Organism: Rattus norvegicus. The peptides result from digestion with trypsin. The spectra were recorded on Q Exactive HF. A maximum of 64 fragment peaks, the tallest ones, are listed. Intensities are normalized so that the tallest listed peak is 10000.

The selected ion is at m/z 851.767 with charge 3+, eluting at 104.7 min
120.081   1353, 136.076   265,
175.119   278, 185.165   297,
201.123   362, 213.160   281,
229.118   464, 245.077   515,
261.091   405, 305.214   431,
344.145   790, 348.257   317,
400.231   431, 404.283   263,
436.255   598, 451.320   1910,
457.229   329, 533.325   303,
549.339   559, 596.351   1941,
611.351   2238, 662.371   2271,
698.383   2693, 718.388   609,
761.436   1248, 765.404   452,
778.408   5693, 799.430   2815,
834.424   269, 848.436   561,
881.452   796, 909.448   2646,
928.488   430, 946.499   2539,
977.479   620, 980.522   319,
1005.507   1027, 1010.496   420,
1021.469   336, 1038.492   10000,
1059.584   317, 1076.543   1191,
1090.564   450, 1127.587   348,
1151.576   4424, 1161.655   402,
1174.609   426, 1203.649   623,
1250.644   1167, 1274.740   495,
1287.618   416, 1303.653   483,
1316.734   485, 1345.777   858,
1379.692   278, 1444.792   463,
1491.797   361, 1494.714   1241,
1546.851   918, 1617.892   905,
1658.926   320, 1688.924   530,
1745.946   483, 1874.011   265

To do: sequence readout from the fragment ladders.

Since the precursor at m/z 851.767 has charge 3+, its neutral mass is 2552.279 Da.

y ions in order from the C-terminus, measured from water plus a proton (19.018):
y1 451.320: +432.302 = K(+304.21)
y2 611.351: +160.031 = C(+57.02)
y3 698.383: +87.032 = S
y4 799.430: +101.047 = T
y5 946.499: +147.069 = F
y6 1059.584: +113.085 = L/I
y7 1174.609: +115.025 = D
y8 1303.653: +129.044 = E
Gap from the last y ion to MH+: 1249.63 = an unread stretch

Start at 1.007 (a proton) and follow the b series from the N-terminus:
b1 436.255: +435.248 = M with the terminal +304.21
b2 549.339: +113.084 = L/I
b4 778.408: +229.069 = a gap, perhaps D + N
b5 909.448: +131.040 = M
b6 1038.492: +129.044 = E
b7 1151.576: +113.084 = L/I
b8 1250.644: +99.068 = V
b9 1379.692: +129.048 = E
b10 1494.714: +115.022 = D

These singly charged ions give only part of the sequence: [TMTpro]-ML[gap 229.069]MELVEDLFTSC[Carbamidomethyl]K[TMTpro]. Leu and Ile weigh the same, so both are written L.

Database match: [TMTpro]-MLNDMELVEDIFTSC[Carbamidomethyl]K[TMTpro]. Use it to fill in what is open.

229.069: ND, 229.070 by calculation
Calculated mass 2552.282 Da; observed 2552.279 Da.

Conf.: near certain
Fragment annotation: b6 at 1038.49, b4 at 778.41, b7 at 1151.58, y4 at 799.43, y3 at 698.38, b5 at 909.45, y5 at 946.50, y2 at 611.35, y1 at 451.32, imm. F at 120.08, b10 at 1494.71, b8 at 1250.64, a5 at 881.45, int VED at 344.15, b1 at 436.26, b2 at 549.34, int ED at 245.08, y8 at 1303.65, int VE at 229.12, cleaved tag at 305.21, y5-H2O at 928.49, y7 at 1174.61, a6 at 1010.50, int ME at 261.09, int VE-CO at 201.12, b6-NH3 at 1021.47, int LVED at 457.23, y6 at 1059.58, int LV-CO at 185.17, int LV at 213.16, b9 at 1379.69